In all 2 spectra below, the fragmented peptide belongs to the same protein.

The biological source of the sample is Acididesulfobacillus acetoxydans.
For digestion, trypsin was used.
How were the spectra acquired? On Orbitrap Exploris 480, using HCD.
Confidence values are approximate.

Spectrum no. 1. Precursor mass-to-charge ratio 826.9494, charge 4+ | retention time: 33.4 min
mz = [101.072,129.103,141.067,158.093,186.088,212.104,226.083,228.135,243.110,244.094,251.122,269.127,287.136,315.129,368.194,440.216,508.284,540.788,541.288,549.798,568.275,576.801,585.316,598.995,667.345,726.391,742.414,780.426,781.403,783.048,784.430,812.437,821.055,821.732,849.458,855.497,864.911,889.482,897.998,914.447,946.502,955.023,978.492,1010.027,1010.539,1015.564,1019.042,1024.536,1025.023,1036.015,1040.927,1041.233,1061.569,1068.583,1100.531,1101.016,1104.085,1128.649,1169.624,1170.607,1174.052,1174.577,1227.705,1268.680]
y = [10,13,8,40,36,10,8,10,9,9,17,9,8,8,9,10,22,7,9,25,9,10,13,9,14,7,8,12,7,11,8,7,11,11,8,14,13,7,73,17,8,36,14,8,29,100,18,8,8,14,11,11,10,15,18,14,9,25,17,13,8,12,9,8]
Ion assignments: 1015.564 y8, 508.284 y8(2+), 1128.649 y9 +I, 1227.705 y10 +V, 849.458 y14(2+), 897.998 y15(2+) +P, 598.995 y15(3+), 955.023 y16(2+) +N, 1019.042 y17(2+) +Q, 1068.583 y18(2+) +V, 1104.085 y19(2+) +A, 186.088 b2 +NA, 287.136 b3 +T, 742.414 b7, 855.497 b8 +L, 549.798 b10(2+) +NE, 1169.624 b11 +A, 585.316 b11(2+), 1268.680 b12 +V, 1010.539 b27(3+), 129.103 y1-18, 889.482 y15-17(2+), 946.502 y16-17(2+), 1010.027 y17-18(2+), 269.127 b3-18, 368.194 b4-18, 540.788 b10-18(2+), 541.288 b10-17(2+), 576.801 b11-17(2+), 158.093 a2, 212.104 NP internal, 226.083 NE-18 internal, 228.135 LN internal, 243.110 QN internal, 244.094 NE internal, 315.129 NEA internal, 440.216 PNLD internal, 568.275 PNLDQ internal, 667.345 PNLDQV internal, 101.072 imm Q
First choice: NATVDKLLNEAVQNPNLDQVIPTYHKIEK - 99%

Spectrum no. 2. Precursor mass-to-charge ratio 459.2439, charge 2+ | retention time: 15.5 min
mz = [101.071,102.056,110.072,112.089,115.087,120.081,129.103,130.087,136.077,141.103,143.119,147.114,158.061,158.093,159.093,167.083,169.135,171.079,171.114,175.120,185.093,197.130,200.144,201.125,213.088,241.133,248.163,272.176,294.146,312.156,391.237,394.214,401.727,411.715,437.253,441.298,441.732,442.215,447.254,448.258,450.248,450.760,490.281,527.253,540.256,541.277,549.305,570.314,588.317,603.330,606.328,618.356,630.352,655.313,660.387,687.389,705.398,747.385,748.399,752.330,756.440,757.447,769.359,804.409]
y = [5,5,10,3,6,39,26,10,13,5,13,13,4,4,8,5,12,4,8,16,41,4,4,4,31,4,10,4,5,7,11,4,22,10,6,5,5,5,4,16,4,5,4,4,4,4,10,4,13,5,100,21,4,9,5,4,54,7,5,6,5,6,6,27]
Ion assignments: 147.114 y1 +K, 391.237 y3 +PF, 448.258 y4 +G, 549.305 y5 +T, 606.328 y6 +G, 705.398 y7 +V, 401.727 y8(2+) +P, 213.088 b2 +DP, 312.156 b3 +V, 527.253 b6 +GTG, 129.103 y1-18, 130.087 y1-17, 588.317 y6-18, 687.389 y7-18, 294.146 b3-18, 185.093 a2, 169.135 PV-28 internal, 197.130 PV internal, 120.081 imm F
First choice: DPVGTGPFK - 99%

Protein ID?
Periplasmic oligopeptide-binding protein (DEACI_1014, A0A8S0WWL1).

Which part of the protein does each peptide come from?
DPVGTGPFK (228-236), NATVDKLLNEAVQNPNLDQVIPTYHKIEK (488-516).

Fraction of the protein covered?
7% (38 of 569 residues).